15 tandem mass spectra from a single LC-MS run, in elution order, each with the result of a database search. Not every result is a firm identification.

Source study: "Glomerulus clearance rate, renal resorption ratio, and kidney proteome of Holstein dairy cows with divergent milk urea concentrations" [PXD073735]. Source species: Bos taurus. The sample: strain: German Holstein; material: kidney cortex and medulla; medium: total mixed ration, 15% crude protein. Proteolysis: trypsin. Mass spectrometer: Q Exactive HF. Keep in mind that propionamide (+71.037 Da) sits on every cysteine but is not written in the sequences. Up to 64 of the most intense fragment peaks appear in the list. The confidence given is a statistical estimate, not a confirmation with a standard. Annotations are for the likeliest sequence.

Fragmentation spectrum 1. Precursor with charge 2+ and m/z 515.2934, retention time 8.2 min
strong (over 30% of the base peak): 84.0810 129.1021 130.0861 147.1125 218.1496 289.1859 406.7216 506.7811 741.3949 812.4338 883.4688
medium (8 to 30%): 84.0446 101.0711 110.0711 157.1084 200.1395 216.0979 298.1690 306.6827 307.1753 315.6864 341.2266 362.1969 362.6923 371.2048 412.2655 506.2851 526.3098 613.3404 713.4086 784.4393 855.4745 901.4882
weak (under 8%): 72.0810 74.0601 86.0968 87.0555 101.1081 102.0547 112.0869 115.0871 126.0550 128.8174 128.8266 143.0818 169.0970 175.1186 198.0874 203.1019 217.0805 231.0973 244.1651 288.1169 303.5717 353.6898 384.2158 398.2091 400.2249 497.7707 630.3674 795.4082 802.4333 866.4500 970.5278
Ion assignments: 147.1125 = y1 +K; 218.1496 = y2 +A; 289.1859 = y3 +A; 802.4333 = y8; 341.2266 = b3 +RAL; 412.2655 = b4 +A; 526.3098 = b5 +N; 613.3404 = b6 +S; 307.1753 = b6^2+; 741.3949 = b7 +Q; 371.2048 = b7^2+; 812.4338 = b8 +A; 406.7216 = b8^2+; 883.4688 = b9 +A; 129.1021 = y1-H2O; 130.0861 = y1-NH3; 200.1395 = y2-H2O; 400.2249 = y4-NH3; 784.4393 = y8-H2O; 855.4745 = y9-H2O; 298.1690 = b6-H2O^2+; 362.1969 = b7-H2O^2+; 362.6923 = b7-NH3^2+; 795.4082 = b8-NH3; 398.2091 = b8-NH3^2+; 866.4500 = b9-NH3; 713.4086 = a7; 506.2851 = parent-H2O^2+; 506.7811 = parent-NH3^2+; 115.0871 = internal AA-CO; 143.0818 = internal AA; 198.0874 = internal SQ-H2O; 216.0979 = internal SQ; 84.0446 = imm(Q-NH3); 84.0810 = imm(K-NH3); 86.0968 = imm(L/I); 87.0555 = imm(N); 101.0711 = imm(Q); 101.1081 = imm(K); 112.0869 = imm(R-NH3)
Candidates:
1) RALANSQAAK (99%)
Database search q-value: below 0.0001 | Taxon: Bos taurus

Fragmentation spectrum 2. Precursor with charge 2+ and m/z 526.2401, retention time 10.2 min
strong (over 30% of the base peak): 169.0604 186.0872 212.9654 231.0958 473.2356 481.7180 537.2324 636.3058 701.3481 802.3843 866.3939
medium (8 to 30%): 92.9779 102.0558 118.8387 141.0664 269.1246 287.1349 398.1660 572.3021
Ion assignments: 537.2324 = y5; 269.1246 = y5^2+; 636.3058 = y6 +V; 866.3939 = y8 +TE; 186.0872 = b2 +AN; 287.1349 = b3 +T; 473.2356 = y5-CH4SO; 572.3021 = y6-CH4SO; 701.3481 = y7-CH4SO; 481.7180 = y9-H2O^2+; 169.0604 = b2-NH3; 398.1660 = b4-H2O; 231.0958 = internal TE; 102.0558 = imm(E)
Candidates:
1) ANTEVGDM[+15.9949]AK (90%)
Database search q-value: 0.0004 | Taxon: Bos taurus

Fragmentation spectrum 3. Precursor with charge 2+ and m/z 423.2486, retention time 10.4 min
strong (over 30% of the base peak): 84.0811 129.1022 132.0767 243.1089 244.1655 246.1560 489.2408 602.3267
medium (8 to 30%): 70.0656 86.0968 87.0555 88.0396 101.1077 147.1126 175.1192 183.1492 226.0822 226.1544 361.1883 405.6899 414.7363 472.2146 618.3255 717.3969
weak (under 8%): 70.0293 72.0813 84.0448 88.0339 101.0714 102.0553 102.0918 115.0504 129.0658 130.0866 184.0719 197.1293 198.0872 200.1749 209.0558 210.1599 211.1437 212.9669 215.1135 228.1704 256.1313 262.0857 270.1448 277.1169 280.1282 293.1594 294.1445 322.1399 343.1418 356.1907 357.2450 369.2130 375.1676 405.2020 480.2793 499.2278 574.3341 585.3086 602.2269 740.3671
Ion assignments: 147.1126 = y1 +K; 244.1655 = y2 +P; 357.2450 = y3 +I; 618.3255 = y5 +SC; 717.3969 = y6 +V; 228.1704 = b2 +KV; 489.2408 = b4 +SC; 602.3267 = b5 +I; 129.1022 = y1-H2O; 130.0866 = y1-NH3; 226.1544 = y2-H2O; 210.1599 = b2-H2O; 211.1437 = b2-NH3; 472.2146 = b4-NH3; 585.3086 = b5-NH3; 293.1594 = b5-NH3^2+; 101.1077 = a1; 200.1749 = a2; 574.3341 = a5; 414.7363 = parent-NH3^2+; 375.1676 = internal SCI; 70.0656 = imm(P); 72.0813 = imm(V); 84.0811 = imm(K-NH3); 86.0968 = imm(L/I)
Candidates:
1) KVSCIPK (99%)
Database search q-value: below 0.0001 | Taxon: Bos taurus

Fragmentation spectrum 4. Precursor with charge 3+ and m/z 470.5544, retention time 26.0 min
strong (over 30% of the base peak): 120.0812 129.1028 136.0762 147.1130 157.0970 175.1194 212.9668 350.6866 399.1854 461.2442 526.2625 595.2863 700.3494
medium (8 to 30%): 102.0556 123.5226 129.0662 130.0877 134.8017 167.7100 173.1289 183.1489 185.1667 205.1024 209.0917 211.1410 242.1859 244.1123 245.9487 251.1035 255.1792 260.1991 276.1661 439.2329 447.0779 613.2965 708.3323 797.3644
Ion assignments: 175.1194 = y1 +R; 276.1661 = y2 +T; 439.2329 = y3 +Y; 526.2625 = y4 +S; 797.3644 = y6 +PC; 399.1854 = y6^2+; 613.2965 = b6; 209.0917 = b2-NH3; 595.2863 = b6-H2O; 136.0762 = imm(Y)
Candidates:
1) QPVSSNPCSYTR (90%)
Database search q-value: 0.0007 | Taxon: Bos taurus

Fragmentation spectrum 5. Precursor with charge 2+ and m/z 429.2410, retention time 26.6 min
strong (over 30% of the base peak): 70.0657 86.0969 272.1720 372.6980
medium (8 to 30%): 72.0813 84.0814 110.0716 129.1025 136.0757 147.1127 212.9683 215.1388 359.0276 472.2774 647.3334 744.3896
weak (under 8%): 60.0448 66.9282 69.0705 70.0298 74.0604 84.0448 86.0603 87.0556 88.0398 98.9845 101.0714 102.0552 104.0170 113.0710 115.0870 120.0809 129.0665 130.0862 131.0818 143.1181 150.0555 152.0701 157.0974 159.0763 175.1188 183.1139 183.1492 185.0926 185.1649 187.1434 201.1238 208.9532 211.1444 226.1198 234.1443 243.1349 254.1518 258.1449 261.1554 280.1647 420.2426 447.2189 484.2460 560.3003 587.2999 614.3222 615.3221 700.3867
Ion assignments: 147.1127 = y1 +K; 261.1554 = y2 +N; 447.2189 = y4 +GE; 560.3003 = y5 +I; 647.3334 = y6 +S; 744.3896 = y7 +P; 372.6980 = y7^2+; 211.1444 = b2 +IP; 129.1025 = y1-H2O; 130.0862 = y1-NH3; 280.1647 = b3-H2O; 183.1492 = a2; 157.0974 = internal PS-CO; 183.1139 = internal SI-H2O; 185.0926 = internal PS; 201.1238 = internal SI; 258.1449 = internal SIG; 60.0448 = imm(S); 70.0657 = imm(P); 84.0448 = imm(E-H2O); 84.0814 = imm(K-NH3); 86.0969 = imm(L/I); 87.0556 = imm(N); 102.0552 = imm(E)
Candidates:
1) IPSIGENK (99%)
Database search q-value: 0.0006 | Taxon: Bos taurus

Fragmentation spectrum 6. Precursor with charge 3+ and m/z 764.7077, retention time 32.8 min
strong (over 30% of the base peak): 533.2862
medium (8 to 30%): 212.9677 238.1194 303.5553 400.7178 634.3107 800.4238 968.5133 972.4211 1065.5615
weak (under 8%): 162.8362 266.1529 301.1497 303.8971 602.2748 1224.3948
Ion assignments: 800.4238 = y7; 400.7178 = y7^2+; 968.5133 = y9 +PA; 1065.5615 = y10 +P; 533.2862 = y10^2+; 301.1497 = b3 +ATQ; 972.4211 = b9
Candidates:
1) ATQLQGDEEPSAPPAPTQAQQK (60%)

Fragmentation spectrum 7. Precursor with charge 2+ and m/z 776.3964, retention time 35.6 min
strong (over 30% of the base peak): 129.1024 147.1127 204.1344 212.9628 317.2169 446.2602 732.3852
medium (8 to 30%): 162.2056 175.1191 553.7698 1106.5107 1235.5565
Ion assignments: 147.1127 = y1 +K; 204.1344 = y2 +G; 317.2169 = y3 +L; 446.2602 = y4 +E; 1106.5107 = b9; 553.7698 = b9^2+; 1235.5565 = b10 +E; 129.1024 = y1-H2O
Candidates:
1) KIENCNYAVELGK (45%)
2) KLENCNYAVELGK (45%)
The sequence fits with Ile and with Leu.

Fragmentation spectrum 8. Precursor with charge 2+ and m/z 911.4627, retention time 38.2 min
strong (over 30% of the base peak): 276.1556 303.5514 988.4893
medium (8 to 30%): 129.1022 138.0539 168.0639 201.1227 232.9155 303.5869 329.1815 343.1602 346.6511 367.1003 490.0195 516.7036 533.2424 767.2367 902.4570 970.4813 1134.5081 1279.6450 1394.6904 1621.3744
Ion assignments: 276.1556 = y2 +EK; 988.4893 = y10; 1279.6450 = y12 +YK; 1394.6904 = y13 +D; 201.1227 = b2 +SL; 329.1815 = b4 +AG; 129.1022 = y1-H2O; 970.4813 = y10-H2O; 902.4570 = parent-H2O^2+; 343.1602 = internal AGVD
Candidates:
1) SLAGVDYKPVSATGAEEK (90%)
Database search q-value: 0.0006 | Taxon: Bos taurus

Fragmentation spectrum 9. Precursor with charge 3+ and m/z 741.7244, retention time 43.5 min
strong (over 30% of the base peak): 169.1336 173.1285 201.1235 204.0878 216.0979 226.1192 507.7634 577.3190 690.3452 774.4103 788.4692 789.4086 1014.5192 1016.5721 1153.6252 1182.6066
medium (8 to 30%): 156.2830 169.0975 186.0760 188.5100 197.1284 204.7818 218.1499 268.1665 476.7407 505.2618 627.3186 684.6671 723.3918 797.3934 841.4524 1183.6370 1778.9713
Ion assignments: 218.1499 = y2 +AK; 505.2618 = y5 +TAD; 690.3452 = y7 +GQ; 789.4086 = y8 +V; 1014.5192 = y10 +PQ; 507.7634 = y10^2+; 1182.6066 = y12 +PA; 201.1235 = b2 +TV; 173.1285 = a2; 169.0975 = internal AP; 169.1336 = internal PV-CO; 197.1284 = internal PV; 226.1192 = internal QP; 268.1665 = internal PVA
Candidates:
1) TVTSGSIQPVAPAPQVGQTADAK (90%)
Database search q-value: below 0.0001 | Taxon: Bos taurus

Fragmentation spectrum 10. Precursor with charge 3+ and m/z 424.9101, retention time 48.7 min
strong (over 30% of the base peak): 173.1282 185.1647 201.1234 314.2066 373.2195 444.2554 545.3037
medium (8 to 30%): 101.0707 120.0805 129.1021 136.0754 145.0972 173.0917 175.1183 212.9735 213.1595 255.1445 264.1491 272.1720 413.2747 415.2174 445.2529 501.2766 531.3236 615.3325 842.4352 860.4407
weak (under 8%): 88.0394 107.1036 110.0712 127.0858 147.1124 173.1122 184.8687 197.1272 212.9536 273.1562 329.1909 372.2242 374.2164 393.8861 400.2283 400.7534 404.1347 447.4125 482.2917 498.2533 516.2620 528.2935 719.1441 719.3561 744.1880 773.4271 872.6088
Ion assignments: 175.1183 = y1 +R; 272.1720 = y2 +P; 373.2195 = y3 +T; 444.2554 = y4 +A; 545.3037 = y5 +T; 273.1562 = y5^2+; 860.4407 = y8 +SDI; 201.1234 = b2 +TV; 314.2066 = b3 +L; 413.2747 = b4 +V; 615.3325 = b6 +SD; 255.1445 = y2-NH3; 264.1491 = y5-H2O^2+; 842.4352 = y8-H2O; 528.2935 = y10-NH3^2+; 482.2917 = b5-H2O; 173.1282 = a2; 145.0972 = internal TA-CO; 173.0917 = internal TA; 185.1647 = internal VL-CO; 213.1595 = internal VL; 415.2174 = internal LVSD; 88.0394 = imm(D)
Candidates:
1) TVLVSDITATPR (99%)
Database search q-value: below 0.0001 | Taxon: Bos taurus

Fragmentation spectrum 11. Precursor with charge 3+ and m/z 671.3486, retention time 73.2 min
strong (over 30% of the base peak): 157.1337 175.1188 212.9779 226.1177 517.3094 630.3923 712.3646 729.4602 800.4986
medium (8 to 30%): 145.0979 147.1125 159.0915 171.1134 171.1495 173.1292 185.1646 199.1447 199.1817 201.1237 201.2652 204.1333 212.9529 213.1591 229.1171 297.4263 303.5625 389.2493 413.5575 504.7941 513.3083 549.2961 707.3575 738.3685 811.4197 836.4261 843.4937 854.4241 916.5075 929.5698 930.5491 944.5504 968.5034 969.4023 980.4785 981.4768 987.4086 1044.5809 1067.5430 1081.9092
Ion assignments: 175.1188 = y1 +R; 389.2493 = y3 +TI; 517.3094 = y4 +Q; 630.3923 = y5 +L; 729.4602 = y6 +V; 800.4986 = y7 +A; 513.3083 = y9^2+ +PQ; 504.7941 = y9-NH3^2+; 157.1337 = a2
Candidates:
1) ALDGTGLEDDPQAVLQTIR (90%)
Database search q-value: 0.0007 | Taxon: Bos taurus

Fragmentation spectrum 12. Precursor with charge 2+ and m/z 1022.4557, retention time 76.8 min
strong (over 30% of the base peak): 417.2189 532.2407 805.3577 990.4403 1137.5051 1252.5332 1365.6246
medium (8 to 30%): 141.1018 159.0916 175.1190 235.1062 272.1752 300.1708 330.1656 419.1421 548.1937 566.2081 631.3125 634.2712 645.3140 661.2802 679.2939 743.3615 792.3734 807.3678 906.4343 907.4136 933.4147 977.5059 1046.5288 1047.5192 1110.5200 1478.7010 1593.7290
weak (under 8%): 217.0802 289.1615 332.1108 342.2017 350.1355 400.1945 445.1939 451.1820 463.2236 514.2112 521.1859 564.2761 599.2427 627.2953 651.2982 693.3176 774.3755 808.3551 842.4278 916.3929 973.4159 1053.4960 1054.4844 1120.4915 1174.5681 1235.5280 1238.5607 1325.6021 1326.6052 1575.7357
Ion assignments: 175.1190 = y1 +R; 289.1615 = y2 +N; 417.2189 = y3 +Q; 532.2407 = y4 +D; 631.3125 = y5 +V; 805.3577 = y6 +C; 933.4147 = y7 +Q; 990.4403 = y8 +G; 1137.5051 = y9 +F; 1252.5332 = y10 +D; 1365.6246 = y11 +L; 1478.7010 = y12 +L; 1593.7290 = y13 +D; 235.1062 = b2 +FS; 350.1355 = b3 +D; 451.1820 = b4 +T; 566.2081 = b5 +D; 679.2939 = b6 +L; 792.3734 = b7 +L; 907.4136 = b8 +D; 1054.4844 = b9 +F; 400.1945 = y3-NH3; 916.3929 = y7-NH3; 973.4159 = y8-NH3; 1120.4915 = y9-NH3; 1235.5280 = y10-NH3; 1575.7357 = y13-H2O; 548.1937 = b5-H2O; 661.2802 = b6-H2O; 774.3755 = b7-H2O; 651.2982 = a6; 217.0802 = internal DT; 330.1656 = internal TDL; 332.1108 = internal DTD; 342.2017 = internal DLL; 419.1421 = internal SDTD; 445.1939 = internal DTDL
Candidates:
1) FSDTDLLDFGQCVDQNR (99%)
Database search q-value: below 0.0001 | Taxon: Bos taurus
Likely interfering peptide: LWYTVDKAPEAWDYSQGFVNEEM[+15.9949]IR [z=3] - 300.1708 = b2; 564.2761 = b4; 693.3176 = y5; 807.3678 = y6; 906.4343 = y7; 977.5059 = b8; 1053.4960 = y8; 1110.5200 = y9

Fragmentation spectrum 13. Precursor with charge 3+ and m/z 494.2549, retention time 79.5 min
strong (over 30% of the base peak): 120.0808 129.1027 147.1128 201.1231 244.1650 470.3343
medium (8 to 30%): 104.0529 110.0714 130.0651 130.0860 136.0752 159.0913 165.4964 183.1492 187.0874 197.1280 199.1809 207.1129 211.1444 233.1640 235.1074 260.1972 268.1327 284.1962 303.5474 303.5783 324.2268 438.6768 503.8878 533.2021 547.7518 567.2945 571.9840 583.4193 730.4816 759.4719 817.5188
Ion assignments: 147.1128 = y1 +K; 260.1972 = y2 +L; 470.3343 = y4 +PI; 583.4193 = y5 +L; 730.4816 = y6 +F; 817.5188 = y7 +S; 533.2021 = b5; 129.1027 = y1-H2O; 130.0860 = y1-NH3; 324.2268 = internal LPI; 104.0529 = imm(M); 120.0808 = imm(F)
Candidates:
1) TQMDGMSFLPILK (99%)
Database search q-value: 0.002 | Taxon: Bos taurus

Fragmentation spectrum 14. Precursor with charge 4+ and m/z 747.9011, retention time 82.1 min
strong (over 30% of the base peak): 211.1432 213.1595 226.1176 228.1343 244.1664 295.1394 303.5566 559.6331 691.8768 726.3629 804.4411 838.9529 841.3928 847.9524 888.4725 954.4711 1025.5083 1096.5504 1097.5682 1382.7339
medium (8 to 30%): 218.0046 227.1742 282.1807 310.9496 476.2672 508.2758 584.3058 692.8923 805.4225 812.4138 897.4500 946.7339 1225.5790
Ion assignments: 476.2672 = y4; 726.3629 = y6 +SY; 841.3928 = y7 +D; 954.4711 = y8 +I; 1025.5083 = y9 +A; 1096.5504 = y10 +A; 227.1742 = b2 +IL; 1382.7339 = b13; 691.8768 = b13^2+; 804.4411 = b15^2+ +PQ; 847.9524 = b16^2+ +S; 838.9529 = b16-H2O^2+; 888.4725 = b17-H2O^2+; 213.1595 = internal VL; 226.1176 = internal PQ; 228.1343 = internal VAG
Candidates:
1) ILQHVLQHAVAGDPQSVVAAIDSYSLEK (90%)
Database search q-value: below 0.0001 | Taxon: Bos taurus

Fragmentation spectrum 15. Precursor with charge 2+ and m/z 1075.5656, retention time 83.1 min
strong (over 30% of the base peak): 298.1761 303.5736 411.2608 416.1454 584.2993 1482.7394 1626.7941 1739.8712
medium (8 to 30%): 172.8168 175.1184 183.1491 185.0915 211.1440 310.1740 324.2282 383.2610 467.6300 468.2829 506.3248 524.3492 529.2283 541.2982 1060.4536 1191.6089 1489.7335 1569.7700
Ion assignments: 310.1740 = y2 +YK; 1482.7394 = y12; 1569.7700 = y13 +S; 1626.7941 = y14 +G; 1739.8712 = y15 +L; 185.0915 = b2 +SP; 298.1761 = b3 +I; 411.2608 = b4 +I; 524.3492 = b5 +L; 183.1491 = internal PI-CO; 211.1440 = internal PI; 324.2282 = internal PII
Candidates:
1) SPIILGSPEDVTEFLEIYK (90%)
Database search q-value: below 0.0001